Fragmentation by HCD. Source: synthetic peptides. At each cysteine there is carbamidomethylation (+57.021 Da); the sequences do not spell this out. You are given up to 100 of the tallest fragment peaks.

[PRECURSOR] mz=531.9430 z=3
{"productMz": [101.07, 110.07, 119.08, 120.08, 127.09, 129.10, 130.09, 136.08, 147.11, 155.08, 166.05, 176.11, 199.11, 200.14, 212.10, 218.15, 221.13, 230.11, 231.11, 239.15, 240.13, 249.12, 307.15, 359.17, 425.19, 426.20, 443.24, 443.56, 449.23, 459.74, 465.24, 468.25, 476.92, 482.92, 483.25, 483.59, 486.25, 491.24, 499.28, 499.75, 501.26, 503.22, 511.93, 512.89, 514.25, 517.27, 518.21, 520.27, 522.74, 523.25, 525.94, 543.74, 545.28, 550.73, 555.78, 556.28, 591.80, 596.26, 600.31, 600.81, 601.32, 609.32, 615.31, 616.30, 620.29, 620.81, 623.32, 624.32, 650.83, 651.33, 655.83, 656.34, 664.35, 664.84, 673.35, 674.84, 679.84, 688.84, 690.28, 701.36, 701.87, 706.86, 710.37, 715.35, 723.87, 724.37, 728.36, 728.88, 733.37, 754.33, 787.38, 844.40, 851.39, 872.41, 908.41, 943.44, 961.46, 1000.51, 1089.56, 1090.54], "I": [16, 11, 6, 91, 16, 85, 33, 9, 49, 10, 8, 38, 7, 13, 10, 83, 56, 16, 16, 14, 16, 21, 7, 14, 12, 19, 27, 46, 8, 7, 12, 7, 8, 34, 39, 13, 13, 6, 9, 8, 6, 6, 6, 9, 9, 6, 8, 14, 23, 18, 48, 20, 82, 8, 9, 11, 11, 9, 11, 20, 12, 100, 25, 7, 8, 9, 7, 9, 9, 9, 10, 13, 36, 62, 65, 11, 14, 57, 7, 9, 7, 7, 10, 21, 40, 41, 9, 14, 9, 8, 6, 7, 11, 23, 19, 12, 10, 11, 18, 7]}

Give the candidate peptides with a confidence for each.
FTQKGNFRPNGEAK (confidence 99%)

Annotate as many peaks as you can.
147.11	y1+
218.15	y2+
615.31	y6+
459.74	y8++
545.28	y10++
609.32	y11++
673.35	y12++
723.87	y13++
482.92	y13+++
249.12	b2+
624.32	b11++
688.84	b12++
129.10	y1-H2O+
130.09	y1-NH3+
200.14	y2-H2O+
600.31	y11-H2O++
600.81	y11-NH3++
664.35	y12-H2O++
664.84	y12-NH3++
231.11	b2-H2O+
359.17	b3-H2O+
679.84	b12-H2O++
715.35	b13-H2O++
221.13	a2+
525.94	prec-H2O+++
212.10	internal PN
230.11	internal TQ
101.07	imm(Q)
120.08	imm(F)
483.25	y13+++ iso1
724.37	y13++ iso1